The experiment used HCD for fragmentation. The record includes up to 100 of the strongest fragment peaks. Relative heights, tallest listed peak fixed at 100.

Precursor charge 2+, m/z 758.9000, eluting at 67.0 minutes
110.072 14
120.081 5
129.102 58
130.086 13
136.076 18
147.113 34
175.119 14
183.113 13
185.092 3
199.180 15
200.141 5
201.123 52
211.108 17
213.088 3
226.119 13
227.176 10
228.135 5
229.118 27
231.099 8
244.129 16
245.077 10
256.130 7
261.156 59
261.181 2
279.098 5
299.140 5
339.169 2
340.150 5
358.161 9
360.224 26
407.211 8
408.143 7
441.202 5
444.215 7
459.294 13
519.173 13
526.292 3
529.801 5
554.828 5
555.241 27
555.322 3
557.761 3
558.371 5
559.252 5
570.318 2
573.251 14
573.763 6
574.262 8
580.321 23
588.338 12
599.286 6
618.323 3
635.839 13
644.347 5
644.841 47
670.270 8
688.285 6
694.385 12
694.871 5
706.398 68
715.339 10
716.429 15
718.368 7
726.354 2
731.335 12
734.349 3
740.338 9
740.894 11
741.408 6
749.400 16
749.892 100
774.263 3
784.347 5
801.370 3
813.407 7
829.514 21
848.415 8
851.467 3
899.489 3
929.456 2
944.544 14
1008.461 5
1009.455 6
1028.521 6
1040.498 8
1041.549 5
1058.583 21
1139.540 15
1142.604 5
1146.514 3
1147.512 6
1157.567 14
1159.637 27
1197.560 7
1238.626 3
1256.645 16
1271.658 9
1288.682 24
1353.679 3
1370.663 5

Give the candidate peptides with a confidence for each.
EVQ(deam)TNDLKEVVNK (99%)

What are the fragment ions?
[(147.11, "y1"), (261.16, "y2"), (360.22, "y3"), (459.29, "y4"), (588.34, "y5"), (716.43, "y6"), (829.51, "y7"), (944.54, "y8"), (1058.58, "y9"), (529.80, "y9++"), (1159.64, "y10"), (580.32, "y10++"), (1288.68, "y11"), (644.84, "y11++"), (694.39, "y12++"), (229.12, "b2"), (358.16, "b3"), (573.25, "b5"), (688.29, "b6"), (801.37, "b7"), (929.46, "b8"), (1157.57, "b10"), (1256.65, "b11"), (1370.66, "b12"), (129.10, "y1-H2O"), (130.09, "y1-NH3"), (244.13, "y2-NH3"), (570.32, "y5-H2O"), (1041.55, "y9-NH3"), (1142.60, "y10-NH3"), (1271.66, "y11-NH3"), (635.84, "y11-H2O++"), (211.11, "b2-H2O"), (340.15, "b3-H2O"), (441.20, "b4-H2O"), (555.24, "b5-H2O"), (670.27, "b6-H2O"), (784.35, "b7-NH3"), (1040.50, "b9-H2O"), (1139.54, "b10-H2O"), (1238.63, "b11-H2O"), (201.12, "a2"), (749.89, "precursor-H2O++"), (213.09, "Q(deam)T-H2O internal"), (231.10, "Q(deam)T internal")]

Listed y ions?
y1, y2, y3, y4, y5, y6, y7, y8, y9, y10, y11 and y12.

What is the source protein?
Small ribosomal subunit protein eS1 (RPS3A, P61247), residues 175 to 187.